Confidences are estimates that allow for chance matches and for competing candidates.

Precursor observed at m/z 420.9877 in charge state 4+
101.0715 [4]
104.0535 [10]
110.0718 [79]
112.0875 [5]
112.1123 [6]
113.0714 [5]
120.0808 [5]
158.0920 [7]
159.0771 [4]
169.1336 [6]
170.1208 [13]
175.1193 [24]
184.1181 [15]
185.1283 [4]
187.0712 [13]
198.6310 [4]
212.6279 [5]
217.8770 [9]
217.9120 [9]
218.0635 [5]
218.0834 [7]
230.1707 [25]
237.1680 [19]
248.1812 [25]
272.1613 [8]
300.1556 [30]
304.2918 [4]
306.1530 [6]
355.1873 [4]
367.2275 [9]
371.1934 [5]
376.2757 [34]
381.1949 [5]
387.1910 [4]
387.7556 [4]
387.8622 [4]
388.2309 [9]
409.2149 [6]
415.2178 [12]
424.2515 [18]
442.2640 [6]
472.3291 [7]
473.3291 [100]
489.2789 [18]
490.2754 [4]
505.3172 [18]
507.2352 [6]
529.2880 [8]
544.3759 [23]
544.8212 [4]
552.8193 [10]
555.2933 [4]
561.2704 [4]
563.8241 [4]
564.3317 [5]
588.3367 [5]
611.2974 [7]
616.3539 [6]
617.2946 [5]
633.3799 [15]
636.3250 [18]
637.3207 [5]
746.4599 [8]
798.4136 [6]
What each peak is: 376.2757 (y1), 505.3172 (y2), 633.3799 (y3), 746.4599 (y4), 442.2640 (y5++), 563.8241 (y8++), 367.2275 (b1), 184.1181 (b1++), 424.2515 (b2), 212.6279 (b2++), 555.2933 (b3), 798.4136 (b6), 616.3539 (y3-NH3), 355.1873 (b5-H2O++), 371.1934 (internal LQE), 101.0715 (Q immonium), 104.0535 (M immonium), 110.0718 (H immonium), 230.1707 (intact tag)
Ranking:
1) [+229.1629]-HGMATAHLQEK[+229.1629] - 0.99
Mods: a TMT 6/10/11-plex tag on the N-terminus and a TMT 6/10/11-plex tag on K11
Elemental formula: C67[13C]8H123N19[15N]2O20S
Theoretical neutral mass: 1679.9183 Da
Backbone bonds with an ion: 8 of 10
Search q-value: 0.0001
Residues whose order the peaks leave open: A4-A6

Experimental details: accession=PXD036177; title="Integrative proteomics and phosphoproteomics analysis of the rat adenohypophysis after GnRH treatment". The sample under study is from Rattus norvegicus. Sample details: material: adenohypophysis; multiplexed conditions: negative control and GnRH (gonadorelin) treated. Proteolysis: trypsin. The spectra come from Q Exactive HF, and fragmentation was by HCD.